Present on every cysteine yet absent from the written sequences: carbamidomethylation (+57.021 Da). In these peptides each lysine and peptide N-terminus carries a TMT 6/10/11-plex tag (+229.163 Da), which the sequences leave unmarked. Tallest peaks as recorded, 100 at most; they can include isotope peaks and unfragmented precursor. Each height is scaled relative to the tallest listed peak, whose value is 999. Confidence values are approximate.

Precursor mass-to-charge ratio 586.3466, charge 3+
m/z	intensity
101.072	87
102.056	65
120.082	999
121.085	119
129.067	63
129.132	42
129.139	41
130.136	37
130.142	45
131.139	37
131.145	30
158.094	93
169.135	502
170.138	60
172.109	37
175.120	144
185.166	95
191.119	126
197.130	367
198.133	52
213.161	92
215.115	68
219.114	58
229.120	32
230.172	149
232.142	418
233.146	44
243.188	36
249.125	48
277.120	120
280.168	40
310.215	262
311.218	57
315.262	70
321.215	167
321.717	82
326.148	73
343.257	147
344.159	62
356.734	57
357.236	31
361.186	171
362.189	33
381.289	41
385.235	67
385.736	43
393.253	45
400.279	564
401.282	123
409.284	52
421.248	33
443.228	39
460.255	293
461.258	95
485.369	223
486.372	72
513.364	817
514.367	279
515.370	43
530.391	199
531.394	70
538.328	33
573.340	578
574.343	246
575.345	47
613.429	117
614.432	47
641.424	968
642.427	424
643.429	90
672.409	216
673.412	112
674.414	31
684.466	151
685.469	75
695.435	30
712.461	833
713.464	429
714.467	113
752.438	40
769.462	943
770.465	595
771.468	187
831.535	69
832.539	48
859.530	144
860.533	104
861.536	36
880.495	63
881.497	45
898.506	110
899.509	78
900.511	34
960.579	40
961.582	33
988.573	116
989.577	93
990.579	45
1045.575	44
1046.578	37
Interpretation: LGIQAFEPVLVEGR (confidence 0.99)
Calculated mass: 1756.0086 Da
Error: +5.3 ppm
Bonds covered: 13 of 13
Protein: DNA-directed RNA polymerase subunit beta' (rpoC, Q250N9)
Residues: 427-440
Order not fixed by the main ion series: none
Marked peaks: [(175.120, "y1"), (232.142, "y2"), (361.186, "y3"), (460.255, "y4"), (573.340, "y5"), (672.409, "y6"), (769.462, "y7"), (385.235, "y7++"), (898.506, "y8"), (1045.575, "y9"), (343.257, "b1"), (400.279, "b2"), (513.364, "b3"), (641.424, "b4"), (712.461, "b5"), (859.530, "b6"), (988.573, "b7"), (158.094, "y1-NH3"), (215.115, "y2-NH3"), (344.159, "y3-NH3"), (443.228, "y4-NH3"), (752.438, "y7-NH3"), (880.495, "y8-H2O"), (695.435, "b5-NH3"), (315.262, "a1"), (485.369, "a3"), (613.429, "a4"), (684.466, "a5"), (831.535, "a6"), (960.579, "a7"), (169.135, "internal PV-CO"), (185.166, "internal VL-CO"), (191.119, "internal AF-CO"), (197.130, "internal PV"), (213.161, "internal VL"), (219.114, "internal AF"), (229.120, "internal VE"), (249.125, "internal FE-CO"), (277.120, "internal FE"), (310.215, "internal PVL"), (409.284, "internal PVLV"), (538.328, "internal PVLVE"), (101.072, "immonium Q"), (102.056, "immonium E"), (120.082, "immonium F"), (230.172, "whole tag"), (129.132, "reporter"), (129.139, "reporter"), (130.136, "reporter"), (130.142, "reporter"), (131.139, "reporter"), (131.145, "reporter"), (121.085, "immonium F iso1"), (170.138, "internal PV-CO iso1"), (198.133, "internal PV iso1"), (233.146, "y2 iso1"), (311.218, "internal PVL iso1"), (362.189, "y3 iso1"), (385.736, "y7++ iso1"), (401.282, "b2 iso1"), (461.258, "y4 iso1"), (486.372, "a3 iso1"), (514.367, "b3 iso1"), (515.370, "b3 iso2"), (574.343, "y5 iso1"), (575.345, "y5 iso2"), (614.432, "a4 iso1"), (642.427, "b4 iso1"), (643.429, "b4 iso2"), (673.412, "y6 iso1"), (674.414, "y6 iso2"), (685.469, "a5 iso1"), (713.464, "b5 iso1"), (714.467, "b5 iso2"), (770.465, "y7 iso1"), (771.468, "y7 iso2"), (832.539, "a6 iso1"), (860.533, "b6 iso1"), (861.536, "b6 iso2"), (881.497, "y8-H2O iso1"), (899.509, "y8 iso1"), (900.511, "y8 iso2"), (961.582, "a7 iso1"), (989.577, "b7 iso1"), (990.579, "b7 iso2"), (1046.578, "y9 iso1")]

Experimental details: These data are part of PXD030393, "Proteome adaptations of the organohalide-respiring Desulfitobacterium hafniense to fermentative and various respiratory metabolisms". Taxonomy: Desulfitobacterium hafniense DCB-2. Sample details: strain: DCB-2; material: cells; extract: OFF-Gel peptide fraction; fraction: 02. Digestion protease: trypsin. Recorded with HCD fragmentation (instrument: Orbitrap Fusion Lumos).